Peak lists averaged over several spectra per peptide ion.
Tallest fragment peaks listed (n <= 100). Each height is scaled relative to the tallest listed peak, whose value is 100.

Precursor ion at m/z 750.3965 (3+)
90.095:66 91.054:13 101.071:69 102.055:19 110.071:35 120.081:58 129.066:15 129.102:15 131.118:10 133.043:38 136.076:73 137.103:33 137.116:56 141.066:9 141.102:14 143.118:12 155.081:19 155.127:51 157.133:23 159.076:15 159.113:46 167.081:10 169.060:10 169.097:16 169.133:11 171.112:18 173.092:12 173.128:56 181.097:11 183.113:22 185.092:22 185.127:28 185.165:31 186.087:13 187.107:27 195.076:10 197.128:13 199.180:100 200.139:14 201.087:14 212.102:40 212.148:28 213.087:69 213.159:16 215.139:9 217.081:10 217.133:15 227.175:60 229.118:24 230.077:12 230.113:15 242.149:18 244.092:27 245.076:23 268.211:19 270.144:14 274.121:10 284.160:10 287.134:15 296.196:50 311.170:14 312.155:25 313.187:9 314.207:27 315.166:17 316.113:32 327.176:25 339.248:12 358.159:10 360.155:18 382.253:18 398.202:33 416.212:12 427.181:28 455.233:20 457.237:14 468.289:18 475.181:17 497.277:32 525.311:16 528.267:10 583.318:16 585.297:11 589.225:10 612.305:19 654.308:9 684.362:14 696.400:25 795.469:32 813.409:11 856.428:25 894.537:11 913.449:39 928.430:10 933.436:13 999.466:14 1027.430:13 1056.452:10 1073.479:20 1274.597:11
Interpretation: SVQTVTGQPDVDQVVLDEAIK[Label:13C(6)15N(2)]
Posterior probability: 99%
PTMs: a heavy SILAC label on K21 | Formula: C90[13C]6H161N23[15N]2O36 | Matched intensity: 20% | Cleavages seen: 11 of 20 | From protein: Probable L,D-transpeptidase YbiS (ybiS, P0AAX8) | Order not fixed by the main ion series: S1-V2, V5-Q13
Peak labels: [(155.127, "y1"), (268.211, "y2"), (339.248, "y3"), (468.289, "y4"), (583.318, "y5"), (696.400, "y6"), (795.469, "y7"), (894.537, "y8"), (187.107, "b2"), (315.166, "b3"), (416.212, "b4"), (137.116, "y1-H2O"), (169.097, "b2-H2O"), (398.202, "b4-H2O"), (159.113, "a2"), (101.071, "immonium Q"), (102.055, "immonium E")]

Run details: Species of origin: Escherichia coli. The spectra were recorded with HCD fragmentation.